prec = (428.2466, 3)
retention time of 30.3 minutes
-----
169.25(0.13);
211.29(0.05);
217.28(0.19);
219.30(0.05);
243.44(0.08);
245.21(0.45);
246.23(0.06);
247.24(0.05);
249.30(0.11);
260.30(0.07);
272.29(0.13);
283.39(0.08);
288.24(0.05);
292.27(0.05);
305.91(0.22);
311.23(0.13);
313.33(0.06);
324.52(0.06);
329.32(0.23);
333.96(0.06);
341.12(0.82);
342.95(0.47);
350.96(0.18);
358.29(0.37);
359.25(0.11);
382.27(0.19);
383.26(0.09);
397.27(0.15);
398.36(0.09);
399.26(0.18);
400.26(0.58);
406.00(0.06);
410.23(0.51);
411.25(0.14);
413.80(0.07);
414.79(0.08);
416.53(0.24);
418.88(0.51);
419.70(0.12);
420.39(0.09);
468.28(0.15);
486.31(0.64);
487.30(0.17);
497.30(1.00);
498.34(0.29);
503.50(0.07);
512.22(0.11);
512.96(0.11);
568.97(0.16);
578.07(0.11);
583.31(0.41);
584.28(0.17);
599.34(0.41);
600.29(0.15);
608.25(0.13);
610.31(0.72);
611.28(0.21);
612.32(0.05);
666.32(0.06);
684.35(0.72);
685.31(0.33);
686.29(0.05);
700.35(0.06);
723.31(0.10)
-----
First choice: RIESITWHLK
Probability: 99%
Molecular formula: C59H95N17O15; Error: -1.1 ppm; Backbone bonds with an ion: 6 of 9; Precursor neutral mass: 1281.718 Da
Annotated peaks: 260.30 -> y(2); 342.95 -> y(5) 2+; 350.96 -> b(6) 2+; 397.27 -> y(3); 399.26 -> b(3) or y(6) 2+; 468.28 -> b(4)-H2O; 486.31 -> b(4); 487.30 -> b(4) isotope; 512.22 -> b(8) 2+; 568.97 -> b(9) 2+; 583.31 -> y(4); 584.28 -> y(4) isotope; 599.34 -> b(5); 600.29 -> b(5) isotope; 666.32 -> y(5)-H2O; 684.35 -> y(5); 685.31 -> y(5) isotope; 700.35 -> b(6)

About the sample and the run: The biological material was derived from Chlamydomonas reinhardtii. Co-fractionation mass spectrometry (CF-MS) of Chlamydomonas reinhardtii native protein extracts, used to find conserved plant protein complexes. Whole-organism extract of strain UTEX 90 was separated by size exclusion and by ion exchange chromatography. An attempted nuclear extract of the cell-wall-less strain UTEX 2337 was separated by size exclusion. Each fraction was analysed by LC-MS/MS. Cleaved with trypsin. Fragmented by CID. Expect fragment mass errors of up to 0.5 m/z.